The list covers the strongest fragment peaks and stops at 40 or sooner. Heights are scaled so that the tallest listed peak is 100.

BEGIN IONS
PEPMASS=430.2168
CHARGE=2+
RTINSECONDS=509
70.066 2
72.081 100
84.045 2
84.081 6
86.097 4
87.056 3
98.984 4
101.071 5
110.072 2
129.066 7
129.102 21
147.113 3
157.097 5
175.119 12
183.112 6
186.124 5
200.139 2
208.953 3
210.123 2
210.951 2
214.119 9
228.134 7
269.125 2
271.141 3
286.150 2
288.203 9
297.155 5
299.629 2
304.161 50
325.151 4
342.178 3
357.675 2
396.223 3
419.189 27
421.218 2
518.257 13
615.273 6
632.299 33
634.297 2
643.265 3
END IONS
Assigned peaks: 72.081: Imm-V; 84.045: Imm-E-H2O; 87.056: Imm-N; 101.071: a2; 129.066: b2; 129.102: int. GV-CO; 157.097: int. GV; 175.119: y1; 186.124: int. VN-CO; 200.139: a3; 210.123: b3-H2O; 214.119: int. VN; 228.134: b3; 271.141: int. GVN; 286.150: y2-H2O; 304.161: y2; 325.151: b4-NH3; 342.178: b4; 357.675: y6-NH3^2; 419.189: y3; 518.257: y4; 615.273: y5-NH3; 632.299: y5
ID: AGVNVDER
Confidence: 0.99
Not ruled out: none in contention
PTMs: none
Calculated mass: 858.4195 Da
Precursor error: -0.6 ppm
Cleavages seen: 6 of 7
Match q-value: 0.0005

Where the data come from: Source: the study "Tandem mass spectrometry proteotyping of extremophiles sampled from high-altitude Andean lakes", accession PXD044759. The sample: organism: unclassified Chromatiaceae bacterium; strain: isolate SS13; material: cells. The protease used was trypsin. Run on Q Exactive HF.